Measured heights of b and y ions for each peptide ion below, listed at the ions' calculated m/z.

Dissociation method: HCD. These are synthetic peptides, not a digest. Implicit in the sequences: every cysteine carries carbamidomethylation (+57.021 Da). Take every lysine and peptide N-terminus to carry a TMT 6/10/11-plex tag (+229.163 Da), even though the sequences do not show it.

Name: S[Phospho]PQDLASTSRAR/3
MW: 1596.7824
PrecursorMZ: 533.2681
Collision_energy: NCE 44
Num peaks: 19
175.119 76 y(1)
245.148 7 y(4)(2+)
246.156 18 y(2)
295.672 5 y(5)(2+)
339.188 13 y(6)(2+)
374.707 16 y(7)(2+)
397.169 44 b(1)
402.257 5 y(3)
431.249 100 y(8)(2+)
488.762 11 y(9)(2+)
489.289 10 y(4)
552.791 10 y(10)(2+)
590.337 9 y(5)
601.318 43 y(11)(2+)
677.369 25 y(6)
737.307 37 b(4)
748.406 19 y(7)
861.490 7 y(8)
976.517 8 y(9)

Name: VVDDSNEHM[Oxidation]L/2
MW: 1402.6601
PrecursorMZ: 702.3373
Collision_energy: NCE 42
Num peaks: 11
132.102 1 y(1)
279.137 15 y(2)
329.239 63 b(1)
416.196 10 y(3)
428.307 37 b(2)
543.334 61 b(3)
563.272 25 b(8)(2+)
658.361 92 b(4)
745.393 44 b(5)
859.436 86 b(6)
988.478 100 b(7)

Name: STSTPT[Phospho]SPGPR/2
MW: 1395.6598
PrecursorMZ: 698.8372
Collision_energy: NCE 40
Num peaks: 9
175.119 57 y(1)
272.172 13 y(2)
317.202 36 b(1)
329.193 5 y(3)
418.250 29 b(2)
426.246 44 y(4)
505.282 44 b(3)
513.278 47 y(5)
606.330 100 b(4)

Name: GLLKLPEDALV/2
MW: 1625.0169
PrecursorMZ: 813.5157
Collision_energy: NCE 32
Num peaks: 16
231.170 2 y(2)
287.192 3 b(1)
400.276 5 b(2)
492.355 22 b(5)(2+)
513.360 4 b(3)
540.881 1 b(6)(2+)
605.402 14 b(7)(2+)
643.330 5 y(6)
662.916 100 b(8)(2+)
698.434 55 b(9)(2+)
754.976 55 b(10)(2+)
756.414 2 y(7)
870.618 5 b(4)
983.702 6 b(5)
1113.672 2 y(8)
1226.756 1 y(9)

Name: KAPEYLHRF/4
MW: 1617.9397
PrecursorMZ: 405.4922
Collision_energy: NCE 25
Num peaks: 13
230.127 11 y(3)(2+)
286.669 7 y(4)(2+)
294.218 2 b(1)(2+)
322.187 5 y(2)
329.736 35 b(2)(2+)
368.200 7 y(5)(2+)
442.784 100 b(4)(2+)
459.246 56 y(3)
485.294 1 b(8)(3+)
524.316 69 b(5)(2+)
572.330 18 y(4)
580.858 8 b(6)(2+)
735.394 6 y(5)

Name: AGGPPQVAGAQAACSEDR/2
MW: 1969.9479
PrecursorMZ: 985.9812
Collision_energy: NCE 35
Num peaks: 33
175.119 79 y(1)
290.146 28 y(2)
301.207 47 b(1)
358.229 40 b(2)
415.250 100 b(3)
419.188 4 y(3)
506.221 12 y(4)
512.303 25 b(4)
666.251 13 y(5)
730.333 6 y(14)(2+)
737.288 15 y(6)
737.414 54 b(6)
778.860 38 y(15)(2+)
808.325 20 y(7)
835.881 1 y(17)(2+)
836.483 48 b(7)
907.520 37 b(8)
936.384 14 y(8)
964.541 17 b(9)
1035.578 23 b(10)
1064.443 50 y(10)
1135.480 72 y(11)
1163.637 20 b(11)
1234.548 34 y(12)
1305.711 13 b(13)
1362.607 10 y(13)
1459.659 53 y(14)
1465.742 5 b(14)
1556.712 41 y(15)
1613.734 22 y(16)
1670.755 43 y(17)
1681.817 5 b(16)
1796.844 27 b(17)